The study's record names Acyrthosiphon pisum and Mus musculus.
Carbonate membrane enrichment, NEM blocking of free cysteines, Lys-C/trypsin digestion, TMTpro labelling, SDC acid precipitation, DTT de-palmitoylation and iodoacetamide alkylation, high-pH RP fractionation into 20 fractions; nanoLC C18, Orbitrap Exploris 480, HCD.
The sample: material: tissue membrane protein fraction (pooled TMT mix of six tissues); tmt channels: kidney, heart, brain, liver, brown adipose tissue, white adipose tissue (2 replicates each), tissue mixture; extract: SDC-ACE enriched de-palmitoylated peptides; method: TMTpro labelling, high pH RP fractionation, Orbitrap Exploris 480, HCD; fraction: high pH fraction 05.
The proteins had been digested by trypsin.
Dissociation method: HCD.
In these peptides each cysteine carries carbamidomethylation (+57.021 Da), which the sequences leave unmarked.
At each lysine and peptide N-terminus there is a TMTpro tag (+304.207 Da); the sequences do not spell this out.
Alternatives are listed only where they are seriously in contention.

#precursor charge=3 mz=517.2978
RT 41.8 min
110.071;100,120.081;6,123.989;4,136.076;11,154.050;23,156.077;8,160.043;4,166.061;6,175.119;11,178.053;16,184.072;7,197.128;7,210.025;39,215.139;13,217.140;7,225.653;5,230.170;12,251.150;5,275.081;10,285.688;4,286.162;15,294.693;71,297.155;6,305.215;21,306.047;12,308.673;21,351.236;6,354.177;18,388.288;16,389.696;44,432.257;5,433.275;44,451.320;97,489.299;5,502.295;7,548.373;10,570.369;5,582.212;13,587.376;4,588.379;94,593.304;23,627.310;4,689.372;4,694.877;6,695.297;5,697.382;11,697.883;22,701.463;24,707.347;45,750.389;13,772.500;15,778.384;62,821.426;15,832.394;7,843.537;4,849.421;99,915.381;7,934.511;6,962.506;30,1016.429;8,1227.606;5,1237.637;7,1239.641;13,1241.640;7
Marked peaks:
110.071  immonium H
849.421  b5
451.320  y1
588.379  y2
294.693  y2²⁺
778.384  b4
707.347  b3
433.275  b1
962.506  b6
701.463  y3
593.304  b2
305.215  cleaved tag
772.500  y4
821.426  a5
750.389  a4
275.081  int(CN)
832.394  b5-NH3
351.236  y3²⁺
934.511  a6
570.369  y2-H2O
251.150  int(IH)
843.537  y5
Candidate: QCNAAIHK (0.99)
Modifications: only the fixed ones; Formula: C54[13C]14H114N16[15N]4O18S; Mass error: +1.5 ppm; Bonds covered: 7 of 7; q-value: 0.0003; Residues the ladder does not order: none